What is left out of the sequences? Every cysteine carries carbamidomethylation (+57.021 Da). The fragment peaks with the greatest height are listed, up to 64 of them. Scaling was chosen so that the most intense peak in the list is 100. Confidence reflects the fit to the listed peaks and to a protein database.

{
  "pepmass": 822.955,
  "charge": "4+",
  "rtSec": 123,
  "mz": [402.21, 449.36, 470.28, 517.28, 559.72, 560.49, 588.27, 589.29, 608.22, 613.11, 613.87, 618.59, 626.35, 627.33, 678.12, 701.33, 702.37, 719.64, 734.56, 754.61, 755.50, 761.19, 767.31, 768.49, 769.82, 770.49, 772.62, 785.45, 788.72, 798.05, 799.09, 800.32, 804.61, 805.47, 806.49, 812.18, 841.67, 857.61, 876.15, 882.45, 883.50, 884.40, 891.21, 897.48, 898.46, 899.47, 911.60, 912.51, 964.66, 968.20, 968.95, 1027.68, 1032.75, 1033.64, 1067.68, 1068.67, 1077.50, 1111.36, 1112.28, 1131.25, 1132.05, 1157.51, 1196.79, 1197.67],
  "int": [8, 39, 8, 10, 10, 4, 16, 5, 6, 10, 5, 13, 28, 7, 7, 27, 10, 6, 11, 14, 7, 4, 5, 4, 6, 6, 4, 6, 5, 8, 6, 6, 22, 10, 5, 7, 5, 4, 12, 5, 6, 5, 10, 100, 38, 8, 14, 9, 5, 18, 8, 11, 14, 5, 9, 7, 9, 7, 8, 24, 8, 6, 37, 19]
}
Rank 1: IVTGVGVPQITAVSDAVE[Methyl]ALEGTGIPVIADGGIR, 90%
Calculated mass: 3287.7977 Da
Matched intensity: 66%
Backbone bonds with an ion: 17 of 33
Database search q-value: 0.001
Order not fixed by the main ion series: I1-V5, G6-V7, P8-I10, T11-A12, S14-A16, G22-T23, G24-I25, P26-V27, G31-R34
Matched peaks: y4 = 402.21 | y5 = 517.28 | y6 = 588.27 | y7 = 701.33 | y9 = 897.48 | y9++ = 449.36 | y11 = 1067.68 | y15++ = 734.56 | y17++ = 841.67 | y18++ = 891.21 | y21++ = 1027.68 | y22++ = 1077.50 | b5 = 470.28 | b7 = 626.35 | b10 = 964.66 | b17++ = 804.61 | b18++ = 876.15 | b19++ = 911.60 | b20++ = 968.20 | b21++ = 1032.75 | b25++ = 1196.79 | b24-H2O++ = 1131.25 | y6 isotope = 589.29 | b7 isotope = 627.33 | y7 isotope = 702.37 | y9 isotope = 898.46 | y11 isotope = 1068.67

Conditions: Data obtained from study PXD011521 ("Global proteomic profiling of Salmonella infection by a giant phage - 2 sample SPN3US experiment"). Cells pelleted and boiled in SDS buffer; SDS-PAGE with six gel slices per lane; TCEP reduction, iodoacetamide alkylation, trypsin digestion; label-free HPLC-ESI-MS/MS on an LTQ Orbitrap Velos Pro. Protein cleavage by trypsin. The instrument in this experiment was LTQ Orbitrap Velos. Fragment masses are of low resolution, good to about 0.5 m/z.